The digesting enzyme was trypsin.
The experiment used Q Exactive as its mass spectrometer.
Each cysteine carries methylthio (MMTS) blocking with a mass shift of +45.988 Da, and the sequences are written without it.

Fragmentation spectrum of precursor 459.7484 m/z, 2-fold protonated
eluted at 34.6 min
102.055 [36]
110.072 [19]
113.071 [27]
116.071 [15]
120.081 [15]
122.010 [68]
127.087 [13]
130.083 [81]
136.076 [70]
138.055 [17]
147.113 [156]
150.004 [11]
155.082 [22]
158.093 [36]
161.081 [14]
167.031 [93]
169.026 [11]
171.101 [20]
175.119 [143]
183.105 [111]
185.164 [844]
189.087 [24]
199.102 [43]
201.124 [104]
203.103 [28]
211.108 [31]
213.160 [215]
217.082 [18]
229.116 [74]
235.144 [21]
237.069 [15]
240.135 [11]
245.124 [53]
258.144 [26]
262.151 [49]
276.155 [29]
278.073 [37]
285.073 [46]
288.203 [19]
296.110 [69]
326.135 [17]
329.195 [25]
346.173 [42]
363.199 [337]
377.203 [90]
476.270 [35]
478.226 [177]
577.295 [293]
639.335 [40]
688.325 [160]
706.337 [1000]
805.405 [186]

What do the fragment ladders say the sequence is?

Converting the precursor at m/z 459.7484 (2+) to neutral mass gives 917.482 Da.

y ions in order from the C-terminus, measured from water plus a proton (19.018):
y1 175.119: +156.101 = R
y2 262.151: +87.032 = S
y3 363.199: +101.048 = T
y4 478.226: +115.027 = D
y5 577.295: +99.069 = V
y6 706.337: +129.042 = E
y7 805.405: +99.068 = V
MH+ exceeds the last y ion by 113.08, corresponding to L/I

The peptide LVEVDTSR is the match, with a theoretical mass of 917.482 Da. The masses do not tell L from I, so that choice is not read from the ladders.

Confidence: 0.99
Peak labels:
| m/z | ion |
|---|---|
| 175.119 | y1+ |
| 262.151 | y2+ |
| 363.199 | y3+ |
| 478.226 | y4+ |
| 577.295 | y5+ |
| 706.337 | y6+ |
| 805.405 | y7+ |
| 213.160 | b2+ |
| 158.093 | y1-NH3+ |
| 245.124 | y2-NH3+ |
| 346.173 | y3-NH3+ |
| 688.325 | y6-H2O+ |
| 639.335 | b6-H2O+ |
| 185.164 | a2+ |
| 189.087 | int. TS |
| 201.124 | int. VE-CO |
| 211.108 | int. VE-H2O |
| 217.082 | int. DT |
| 229.116 | int. VE |
| 102.055 | imm(E) |